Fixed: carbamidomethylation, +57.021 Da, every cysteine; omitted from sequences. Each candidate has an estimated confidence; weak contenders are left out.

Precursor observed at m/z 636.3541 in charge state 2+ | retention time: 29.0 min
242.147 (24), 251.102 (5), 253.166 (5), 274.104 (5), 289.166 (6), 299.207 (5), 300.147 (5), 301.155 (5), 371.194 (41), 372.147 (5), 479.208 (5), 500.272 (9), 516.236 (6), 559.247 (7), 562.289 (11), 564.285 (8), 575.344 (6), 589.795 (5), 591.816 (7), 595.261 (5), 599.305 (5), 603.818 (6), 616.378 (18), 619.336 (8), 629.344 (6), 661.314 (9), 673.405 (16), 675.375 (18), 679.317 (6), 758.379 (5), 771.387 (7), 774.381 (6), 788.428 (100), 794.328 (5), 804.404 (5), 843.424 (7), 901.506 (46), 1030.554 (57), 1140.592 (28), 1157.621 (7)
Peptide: IQEIDGSQIIR (prob. 0.99)
Calculated mass: 1270.6881 Da
Precursor mass error: +4.3 ppm
Intensity explained: 57%
Cleavages seen: 5 of 10
Organism: Brucella abortus
Neutral mass: 1270.694 Da
Order not shown by the fragments: I1-Q2, S7-R11
Peak assignments:
616.378	y5
673.405	y6
788.428	y7
901.506	y8
1030.554	y9
371.194	b3
599.305	b5
1140.592	y10-H2O

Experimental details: Sample: Brucella abortus. The sample: material: cell lysate; extract: Strep-tag affinity pull-down of MpcA (MagStrep XT beads). The sample was digested using trypsin. The measurements were made on timsTOF Pro.